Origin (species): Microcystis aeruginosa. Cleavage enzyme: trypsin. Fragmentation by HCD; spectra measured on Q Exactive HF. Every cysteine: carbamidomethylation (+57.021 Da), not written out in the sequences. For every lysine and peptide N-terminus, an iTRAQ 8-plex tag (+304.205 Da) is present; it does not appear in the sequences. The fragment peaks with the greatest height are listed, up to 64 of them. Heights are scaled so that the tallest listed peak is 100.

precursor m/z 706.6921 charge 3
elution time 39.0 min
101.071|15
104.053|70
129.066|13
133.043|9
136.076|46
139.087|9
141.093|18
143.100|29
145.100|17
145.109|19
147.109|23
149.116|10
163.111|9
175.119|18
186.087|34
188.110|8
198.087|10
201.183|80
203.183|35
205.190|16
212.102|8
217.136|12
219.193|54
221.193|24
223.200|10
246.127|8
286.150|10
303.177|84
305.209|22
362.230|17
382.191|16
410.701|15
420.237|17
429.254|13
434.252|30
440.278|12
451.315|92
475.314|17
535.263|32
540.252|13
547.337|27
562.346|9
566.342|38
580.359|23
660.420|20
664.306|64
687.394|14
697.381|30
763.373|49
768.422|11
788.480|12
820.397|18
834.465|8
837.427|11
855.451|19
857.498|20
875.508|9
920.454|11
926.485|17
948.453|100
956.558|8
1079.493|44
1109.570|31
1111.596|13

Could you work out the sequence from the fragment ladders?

For the precursor at m/z 706.6921 in charge state 3+, the neutral mass is 2117.054 Da.

y series, read from the C-terminus, beginning at water plus a proton (19.018):
y1 451.315: +432.297 = K(+304.21)
y2 566.342: +115.027 = D
y3 697.381: +131.039 = M
y4 768.422: +71.041 = A
y5 855.451: +87.029 = S
y6 926.485: +71.034 = A
Going from the last y ion to the whole peptide (MH+): 1191.58 = a stretch that the mass alone does not identify

b fragments, read from the N-terminus, starting with one proton (1.007):
b1 420.237: +419.230 = D with the terminal +304.21
b2 535.263: +115.026 = D
b3 664.306: +129.043 = E
b4 763.373: +99.067 = V
b5 820.397: +57.024 = G
b6 948.453: +128.056 = Q
b7 1079.493: +131.040 = M

Given the precursor mass, the b ion at 1079.493 and the y ion at 926.485 break bonds that are 113.09 apart: L/I

DDEVGQMIASAMDK, calculated mass 2117.059 Da, is the peptide that was matched. The steps do not tell L from I, so the letters chosen there are not shown by the ladders.

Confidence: 0.99
Matched peaks: Imm-Q (101.071), Imm-M (104.053), cleaved tag (305.209), b1 (420.237), y1 (451.315), b2 (535.263), y2 (566.342), b3 (664.306), y3 (697.381), b4 (763.373), y4 (768.422), b5 (820.397), y5 (855.451), a6 (920.454), y6 (926.485), b6 (948.453), b7 (1079.493)